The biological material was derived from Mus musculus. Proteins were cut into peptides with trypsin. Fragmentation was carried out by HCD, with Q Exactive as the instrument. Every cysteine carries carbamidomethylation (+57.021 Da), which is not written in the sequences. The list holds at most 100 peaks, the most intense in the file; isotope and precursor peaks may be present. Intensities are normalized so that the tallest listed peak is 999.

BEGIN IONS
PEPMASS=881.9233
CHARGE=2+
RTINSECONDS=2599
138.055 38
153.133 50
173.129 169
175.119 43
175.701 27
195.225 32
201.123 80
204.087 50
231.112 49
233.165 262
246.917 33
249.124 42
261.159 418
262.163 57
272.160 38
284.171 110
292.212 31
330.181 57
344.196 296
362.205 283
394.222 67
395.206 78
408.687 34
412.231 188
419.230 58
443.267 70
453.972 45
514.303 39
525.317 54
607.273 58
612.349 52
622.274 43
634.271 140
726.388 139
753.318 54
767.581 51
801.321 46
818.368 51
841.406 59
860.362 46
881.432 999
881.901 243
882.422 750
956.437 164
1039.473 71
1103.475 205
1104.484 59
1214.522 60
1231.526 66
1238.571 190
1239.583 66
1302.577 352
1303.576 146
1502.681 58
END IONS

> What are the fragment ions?
153.133 -> y1+ +K[+6.0201] | 284.171 -> y2+ +M | 412.231 -> y3+ +Q | 525.317 -> y4+ +I | 612.349 -> y5+ +S | 726.388 -> y6+ +N | 841.406 -> y7+ +D | 956.437 -> y8+ +D | 1103.475 -> y9+ +M[+15.9949] | 1231.526 -> y10+ +Q | 1302.577 -> y11+ +A | 1502.681 -> y13+ +TV | 261.159 -> b2+ +IF | 362.205 -> b3+ +T | 394.222 -> y3-H2O+ | 395.206 -> y3-NH3+ | 1039.473 -> y9-CH4SO+ | 1214.522 -> y10-NH3+ | 607.273 -> y10-H2O++ | 1238.571 -> y11-CH4SO+ | 344.196 -> b3-H2O+ | 443.267 -> b4-H2O+ | 514.303 -> b5-H2O+ | 233.165 -> a2+ | 173.129 -> int TV-CO | 201.123 -> int TV | 231.112 -> int FT-H2O | 249.124 -> int FT | 272.160 -> int TVA | 262.163 -> b2+ M+1 | 1104.484 -> y9+ M+1 | 1239.583 -> y11-CH4SO+ M+1 | 1303.576 -> y11+ M+1

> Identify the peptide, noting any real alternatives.
IFTVAQM[+15.9949]DDNSIQMK[+6.0201]
P(correct): 0.99

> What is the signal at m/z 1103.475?
m/z: 1103.475 | Ion: y9+ | Description: the last 9 residues (MDDNSIQMK), charge 1+

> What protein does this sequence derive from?
Solute carrier family 12 member 4 (Slc12a4, Q9JIS8), residues 878 to 892; the same sequence is also encoded elsewhere (other genes: 1).